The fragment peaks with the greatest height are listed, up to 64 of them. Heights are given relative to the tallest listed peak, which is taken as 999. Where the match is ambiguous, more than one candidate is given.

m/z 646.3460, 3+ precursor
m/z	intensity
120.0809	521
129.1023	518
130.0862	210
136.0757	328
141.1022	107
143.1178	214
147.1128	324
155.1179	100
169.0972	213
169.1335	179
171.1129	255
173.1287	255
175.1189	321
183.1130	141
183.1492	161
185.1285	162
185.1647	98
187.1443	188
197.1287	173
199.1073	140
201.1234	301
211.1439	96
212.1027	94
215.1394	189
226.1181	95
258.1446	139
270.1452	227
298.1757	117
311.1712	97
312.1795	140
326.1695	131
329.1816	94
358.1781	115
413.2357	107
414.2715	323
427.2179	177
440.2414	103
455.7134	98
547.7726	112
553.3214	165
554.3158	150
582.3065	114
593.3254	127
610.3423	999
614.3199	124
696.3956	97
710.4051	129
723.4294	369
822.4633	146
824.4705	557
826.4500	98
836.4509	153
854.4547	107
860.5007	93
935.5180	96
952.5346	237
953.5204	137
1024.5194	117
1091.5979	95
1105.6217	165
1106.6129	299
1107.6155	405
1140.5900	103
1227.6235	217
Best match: TPVELAVSGMQTLGLQHR (99%)
Molecular formula: C83H141N25O26S; Monoisotopic mass: 1936.0200 Da; Share of listed intensity explained: 40%; From protein: RBPJ-interacting and tubulin-associated protein 1 (RITA1, Q96K30); Position in protein: 3-20; Order taken from the database: T1-P2, L5-V7
Peak annotations: y1 +R = 175.12, y2 +H = 312.18, y3 +Q = 440.24, y4 +L = 553.32, y5 +G = 610.34, y6 +L = 723.43, y7 +T = 824.47, y8 +Q = 952.53, y10 +GM = 1140.59, y11 +S = 1227.62, y11++ = 614.32, b2 +TP = 199.11, b3 +V = 298.18, b4 +E = 427.22, b7 +LAV = 710.41, b9 +SG = 854.45, y8-NH3 = 935.52, b6-H2O = 593.33, b9-H2O = 836.45, a2 = 171.11, AVS internal = 258.14, PVE internal = 326.17, VELA internal = 413.24

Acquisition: Sample organism: Homo sapiens. Recorded for this sample: run type: fraction series; strain: HEK293; material: cells; dose: 250 µg peptide; fraction: 06. Proteolytic enzyme: trypsin. Method used for fragmentation: HCD.